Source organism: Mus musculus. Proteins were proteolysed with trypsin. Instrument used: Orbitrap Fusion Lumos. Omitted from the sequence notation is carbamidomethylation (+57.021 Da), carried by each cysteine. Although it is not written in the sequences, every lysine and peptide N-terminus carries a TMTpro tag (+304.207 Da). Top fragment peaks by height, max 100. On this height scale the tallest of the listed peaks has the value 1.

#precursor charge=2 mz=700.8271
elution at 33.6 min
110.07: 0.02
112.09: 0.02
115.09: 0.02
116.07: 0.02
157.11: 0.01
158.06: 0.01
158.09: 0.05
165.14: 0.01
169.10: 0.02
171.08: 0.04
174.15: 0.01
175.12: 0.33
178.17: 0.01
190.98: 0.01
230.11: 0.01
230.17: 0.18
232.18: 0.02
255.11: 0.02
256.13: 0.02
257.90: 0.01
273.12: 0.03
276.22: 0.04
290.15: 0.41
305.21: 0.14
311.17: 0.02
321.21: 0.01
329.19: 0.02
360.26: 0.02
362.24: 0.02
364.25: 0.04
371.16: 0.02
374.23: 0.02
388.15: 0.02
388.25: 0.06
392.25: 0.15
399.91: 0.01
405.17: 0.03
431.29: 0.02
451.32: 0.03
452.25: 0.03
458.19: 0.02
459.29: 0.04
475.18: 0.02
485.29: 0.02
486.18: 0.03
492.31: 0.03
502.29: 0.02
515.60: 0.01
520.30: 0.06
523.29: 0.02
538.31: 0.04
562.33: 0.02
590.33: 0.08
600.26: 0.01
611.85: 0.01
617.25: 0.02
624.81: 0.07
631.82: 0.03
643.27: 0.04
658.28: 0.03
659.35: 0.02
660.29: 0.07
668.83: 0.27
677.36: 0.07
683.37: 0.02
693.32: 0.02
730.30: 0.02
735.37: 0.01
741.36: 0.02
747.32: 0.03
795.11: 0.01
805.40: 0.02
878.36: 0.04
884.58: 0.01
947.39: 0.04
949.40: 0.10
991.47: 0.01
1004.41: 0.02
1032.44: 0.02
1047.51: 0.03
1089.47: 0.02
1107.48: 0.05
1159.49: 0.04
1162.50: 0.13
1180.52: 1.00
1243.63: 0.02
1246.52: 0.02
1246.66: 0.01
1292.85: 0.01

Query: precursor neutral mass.
First m/z − 1.00728, then × 2: 1399.640 Da.

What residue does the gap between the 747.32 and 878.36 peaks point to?
Measured gap 131.04 versus residue mass 131.04: a match to methionine (M).

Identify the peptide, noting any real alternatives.
1. M[+15.9949]AMSPASDDR | near certain

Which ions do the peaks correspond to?
m/z 112.09: immonium R-NH3
m/z 157.11: y1-H2O
m/z 158.09: y1-NH3
m/z 175.12: y1
m/z 256.13: internal SPA
m/z 273.12: y2-NH3
m/z 290.15: y2
m/z 305.21: whole tag
m/z 371.16: internal PASD
m/z 388.15: y3-NH3
m/z 405.17: y3
m/z 452.25: b1
m/z 459.29: b2-CH4SO
m/z 475.18: y4-NH3
m/z 486.18: internal PASDD
m/z 523.29: b2
m/z 590.33: b3-CH4SO
m/z 643.27: y6-NH3
m/z 660.29: y6
m/z 668.83: precursor-CH4SO²⁺
m/z 677.36: b4-CH4SO
m/z 730.30: y7-NH3
m/z 741.36: b4
m/z 747.32: y7
m/z 878.36: y8
m/z 949.40: y9
m/z 1047.51: b8-CH4SO

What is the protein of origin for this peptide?
Glypican-1 (Gpc1, Q9QZF2), residues 404 to 413.

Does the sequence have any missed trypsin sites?
Count: 0.

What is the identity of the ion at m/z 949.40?
At m/z 949.40 the ion is y9, which denotes the last 9 residues (AMSPASDDR), charge 1+.

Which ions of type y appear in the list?
y1, y2, y3, y6, y7, y8 and y9.